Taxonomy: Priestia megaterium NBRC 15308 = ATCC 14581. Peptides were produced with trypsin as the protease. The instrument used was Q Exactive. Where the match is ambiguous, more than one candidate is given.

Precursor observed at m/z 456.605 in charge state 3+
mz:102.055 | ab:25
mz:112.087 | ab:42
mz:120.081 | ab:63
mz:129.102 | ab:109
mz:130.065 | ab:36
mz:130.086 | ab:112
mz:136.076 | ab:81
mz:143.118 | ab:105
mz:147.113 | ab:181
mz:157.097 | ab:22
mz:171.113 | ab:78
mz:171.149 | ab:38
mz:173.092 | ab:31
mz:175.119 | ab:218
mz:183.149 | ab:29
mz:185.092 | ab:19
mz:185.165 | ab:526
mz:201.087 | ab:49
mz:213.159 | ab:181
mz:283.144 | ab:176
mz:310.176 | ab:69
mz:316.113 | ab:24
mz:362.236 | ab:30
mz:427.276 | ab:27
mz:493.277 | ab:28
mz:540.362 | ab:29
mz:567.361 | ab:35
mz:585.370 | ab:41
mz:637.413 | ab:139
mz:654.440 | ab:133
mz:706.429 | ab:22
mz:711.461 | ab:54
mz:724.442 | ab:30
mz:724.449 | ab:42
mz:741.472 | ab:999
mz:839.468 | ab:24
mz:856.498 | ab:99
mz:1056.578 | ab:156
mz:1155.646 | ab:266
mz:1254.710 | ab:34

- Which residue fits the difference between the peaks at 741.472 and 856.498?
  Gap of 115.026 observed, consistent with residue mass 115.027 for aspartate (D).

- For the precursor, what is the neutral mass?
  1366.793 Da, the result of (m/z minus 1.00728) times 3.

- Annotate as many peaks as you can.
  175.119 -> y1 | 654.440 -> y5 | 741.472 -> y6 | 856.498 -> y7 | 493.277 -> y8^2 | 1056.578 -> y9 | 1155.646 -> y10 | 1254.710 -> y11 | 213.159 -> b2 | 427.276 -> y3-NH3 | 540.362 -> y4-NH3 | 637.413 -> y5-NH3 | 724.449 -> y6-NH3 | 362.236 -> y6-H2O^2 | 839.468 -> y7-NH3 | 185.165 -> a2 | 143.118 -> internal VA-CO | 157.097 -> internal SP-CO | 171.113 -> internal VA | 173.092 -> internal AE-CO | 185.092 -> internal SP | 201.087 -> internal AE | 316.113 -> internal AED | 102.055 -> immonium E | 112.087 -> immonium R-NH3

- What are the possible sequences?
  IVVAEDSPLLRR, 99%

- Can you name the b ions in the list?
  b2.